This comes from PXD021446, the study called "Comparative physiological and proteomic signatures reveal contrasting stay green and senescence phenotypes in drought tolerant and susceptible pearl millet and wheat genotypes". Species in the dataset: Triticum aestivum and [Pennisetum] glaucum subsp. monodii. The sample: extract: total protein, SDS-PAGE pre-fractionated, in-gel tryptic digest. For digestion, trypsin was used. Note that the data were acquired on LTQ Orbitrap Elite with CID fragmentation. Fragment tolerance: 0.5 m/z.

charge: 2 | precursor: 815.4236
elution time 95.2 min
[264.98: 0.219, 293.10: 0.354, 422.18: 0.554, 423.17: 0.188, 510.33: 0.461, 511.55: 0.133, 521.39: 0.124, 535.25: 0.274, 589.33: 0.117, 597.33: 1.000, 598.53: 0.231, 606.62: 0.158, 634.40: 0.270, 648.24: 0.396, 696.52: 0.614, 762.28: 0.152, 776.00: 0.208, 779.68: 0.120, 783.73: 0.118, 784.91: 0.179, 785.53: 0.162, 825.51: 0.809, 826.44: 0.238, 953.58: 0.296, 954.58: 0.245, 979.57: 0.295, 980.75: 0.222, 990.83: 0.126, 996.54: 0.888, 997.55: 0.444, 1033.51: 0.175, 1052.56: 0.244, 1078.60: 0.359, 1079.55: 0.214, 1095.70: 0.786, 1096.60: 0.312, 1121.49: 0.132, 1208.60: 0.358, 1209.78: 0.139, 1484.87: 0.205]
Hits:
#1 YEEIVK(carb)EVSSYLK - very likely
Modified residues: carbamylation on K6
Molecular formula: C74H116N16O25
Mass error: +1.8 ppm
Explained intensity: 70%
Precursor neutral mass: 1628.833 Da
Residues the ladder does not order: Y1-E2, S10-K13
Peak annotations:
293.10 → b2
422.18 → b3
510.33 → y4
535.25 → b4
597.33 → y5
634.40 → b5
696.52 → y6
825.51 → y7
826.44 → y7 iso1
979.57 → y8-17
980.75 → y8-17 iso1
996.54 → y8
997.55 → y8 iso1
1033.51 → b8
1078.60 → y9-17
1079.55 → y9-17 iso1
1095.70 → y9
1096.60 → y9 iso1
1208.60 → y10
1209.78 → y10 iso1